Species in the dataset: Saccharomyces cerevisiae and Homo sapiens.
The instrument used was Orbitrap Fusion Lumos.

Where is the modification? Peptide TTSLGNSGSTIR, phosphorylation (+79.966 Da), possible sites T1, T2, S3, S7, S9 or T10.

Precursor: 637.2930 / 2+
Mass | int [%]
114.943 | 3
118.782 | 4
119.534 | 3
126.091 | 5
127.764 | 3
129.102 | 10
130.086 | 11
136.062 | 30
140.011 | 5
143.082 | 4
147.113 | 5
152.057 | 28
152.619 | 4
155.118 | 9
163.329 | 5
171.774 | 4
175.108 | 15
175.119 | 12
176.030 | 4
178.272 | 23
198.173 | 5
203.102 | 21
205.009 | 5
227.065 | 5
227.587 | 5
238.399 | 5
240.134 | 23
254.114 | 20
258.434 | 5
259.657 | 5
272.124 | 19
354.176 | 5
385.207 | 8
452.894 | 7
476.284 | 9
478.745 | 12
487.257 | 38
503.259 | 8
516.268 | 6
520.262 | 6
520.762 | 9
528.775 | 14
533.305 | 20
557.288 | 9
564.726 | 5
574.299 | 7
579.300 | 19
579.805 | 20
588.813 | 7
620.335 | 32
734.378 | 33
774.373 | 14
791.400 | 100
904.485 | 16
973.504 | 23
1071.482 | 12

The ions b2 at 203.102 and y10 at 1071.482 fit S3 and not T2. Evidence: b2 at 203.102 and y10 at 1071.482. Fits S3. Does not fit T1. Looking at y6 at 620.335, y7 at 734.378 and y8 at 791.400, the match is with S3, not with S7. The location is S3: TTS[+79.9663]LGNSGSTIR.

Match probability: 99%
Labelled peaks:
175.108 → a2
175.119 → y1
203.102 → b2
272.124 → b3-H3PO4
385.207 → b4-H3PO4
476.284 → y4
487.257 → y10-H3PO4++
533.305 → y5
620.335 → y6
734.378 → y7
774.373 → y8-NH3
791.400 → y8
904.485 → y9
973.504 → y10-H3PO4
1071.482 → y10